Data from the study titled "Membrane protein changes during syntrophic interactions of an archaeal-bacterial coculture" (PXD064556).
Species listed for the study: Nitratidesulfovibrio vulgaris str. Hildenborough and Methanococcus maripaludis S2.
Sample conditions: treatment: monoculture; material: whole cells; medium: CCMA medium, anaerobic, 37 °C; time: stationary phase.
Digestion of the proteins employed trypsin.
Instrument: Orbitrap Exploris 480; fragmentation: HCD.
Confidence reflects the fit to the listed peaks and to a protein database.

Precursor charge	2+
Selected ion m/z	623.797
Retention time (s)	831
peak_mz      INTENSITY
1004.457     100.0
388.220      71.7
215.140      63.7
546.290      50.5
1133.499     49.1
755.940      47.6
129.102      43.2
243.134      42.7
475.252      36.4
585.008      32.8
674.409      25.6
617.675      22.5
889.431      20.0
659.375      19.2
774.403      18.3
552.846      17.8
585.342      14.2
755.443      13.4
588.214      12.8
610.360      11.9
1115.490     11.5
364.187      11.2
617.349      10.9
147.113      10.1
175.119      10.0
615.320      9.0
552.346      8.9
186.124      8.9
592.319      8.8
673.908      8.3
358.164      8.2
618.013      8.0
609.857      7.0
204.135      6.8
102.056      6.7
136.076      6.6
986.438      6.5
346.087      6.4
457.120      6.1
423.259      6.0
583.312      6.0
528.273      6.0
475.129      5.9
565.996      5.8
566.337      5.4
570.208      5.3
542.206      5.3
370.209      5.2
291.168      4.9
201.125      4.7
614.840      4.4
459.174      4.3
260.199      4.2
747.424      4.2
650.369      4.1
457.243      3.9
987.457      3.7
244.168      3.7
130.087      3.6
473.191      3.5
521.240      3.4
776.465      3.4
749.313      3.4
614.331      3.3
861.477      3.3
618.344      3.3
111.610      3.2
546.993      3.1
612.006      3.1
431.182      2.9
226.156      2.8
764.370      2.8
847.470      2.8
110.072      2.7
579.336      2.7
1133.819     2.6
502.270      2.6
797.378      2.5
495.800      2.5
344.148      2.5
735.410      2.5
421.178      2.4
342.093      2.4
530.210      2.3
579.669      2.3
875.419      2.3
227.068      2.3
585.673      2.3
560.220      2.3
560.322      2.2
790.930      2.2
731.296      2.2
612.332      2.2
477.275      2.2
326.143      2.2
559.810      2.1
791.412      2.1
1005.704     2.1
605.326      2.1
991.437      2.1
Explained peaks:
147.113 y1 +K
204.135 y2 +G
291.168 y3 +S
388.220 y4 +P
475.252 y5 +S
546.290 y6 +A
659.375 y7 +I
774.403 y8 +D
889.431 y9 +D
1004.457 y10 +D
1133.499 y11 +E
243.134 b2 +IE
358.164 b3 +D
473.191 b4 +D
588.214 b5 +D
129.102 y1-H2O
130.087 y1-NH3
186.124 y2-H2O
370.209 y4-H2O
457.243 y5-H2O
986.438 y10-H2O
1115.490 y11-H2O
570.208 b5-H2O
215.140 a2
560.220 a5
344.148 internal-DDI
346.087 internal-DDD
459.174 internal-DDDI
475.129 internal-EDDD
102.056 immonium E
Candidate: IEDDDIASPSGK [high]
Modifications: none
Theoretical neutral mass: 1245.5725 Da
Bond coverage: 11 of 11
Protein: Flagella accessory protein E (flaE, Q6LWN8)
Species: Methanococcus maripaludis
Residues whose order the peaks leave open: none